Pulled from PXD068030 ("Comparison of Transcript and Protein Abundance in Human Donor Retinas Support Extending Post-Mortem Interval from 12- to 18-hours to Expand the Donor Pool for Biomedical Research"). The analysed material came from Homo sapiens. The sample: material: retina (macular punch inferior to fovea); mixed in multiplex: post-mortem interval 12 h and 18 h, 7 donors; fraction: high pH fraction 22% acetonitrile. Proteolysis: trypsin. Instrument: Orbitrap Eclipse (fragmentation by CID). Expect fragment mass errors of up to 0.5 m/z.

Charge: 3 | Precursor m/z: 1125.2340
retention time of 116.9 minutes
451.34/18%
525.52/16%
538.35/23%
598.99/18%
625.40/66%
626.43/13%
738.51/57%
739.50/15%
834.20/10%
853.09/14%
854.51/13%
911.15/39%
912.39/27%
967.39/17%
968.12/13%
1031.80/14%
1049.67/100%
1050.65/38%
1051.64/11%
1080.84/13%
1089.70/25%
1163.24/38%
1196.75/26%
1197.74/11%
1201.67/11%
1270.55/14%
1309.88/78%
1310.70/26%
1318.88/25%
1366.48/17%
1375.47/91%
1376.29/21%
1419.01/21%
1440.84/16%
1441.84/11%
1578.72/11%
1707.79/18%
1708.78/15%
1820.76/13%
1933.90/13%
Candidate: [TMTpro]-ETETFSDSS[Phospho]PIEIIDEFPTLISSK[TMTpro], 85%; alternatively [TMTpro]-ETETFSDS[Phospho]SPIEIIDEFPTLISSK[TMTpro], 5%; alternatively [TMTpro]-ETETFS[Phospho]DSSPIEIIDEFPTLISSK[TMTpro], 5%
Localization is not certain.
Explained intensity: 85%; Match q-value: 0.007; Source protein: Reticulon-4 (RTN4, Q9NQC3); Position in protein: 855-878; Organism: Homo sapiens; Neutral mass: 3372.680 Da; Residues the ladder does not order: E1-S8, S9-I11, D15-E16, P18-L20
Fragment ions for the leading candidate: [(1049.67, "y7"), (1375.47, "b21^2+"), (1309.88, "b20-H2O^2+"), (625.40, "y3"), (738.51, "y4"), (911.15, "b13^2+"), (1050.65, "y7 isotope"), (1163.24, "b17^2+"), (1196.75, "y8"), (1318.88, "b20^2+"), (1089.70, "b16^2+"), (538.35, "y2"), (1419.01, "b22^2+"), (598.99, "y8^2+"), (1707.79, "b12"), (451.34, "y1"), (967.39, "b14^2+"), (1440.84, "y10"), (525.52, "y7^2+"), (739.50, "y4 isotope"), (1708.78, "b12 isotope"), (1270.55, "b9-H3PO4"), (1820.76, "b13"), (854.51, "b12^2+"), (626.43, "y3 isotope"), (1933.90, "b14"), (1578.72, "b11"), (1197.74, "y8 isotope"), (1441.84, "y10 isotope"), (1201.67, "b8"), (834.20, "y12^2+")]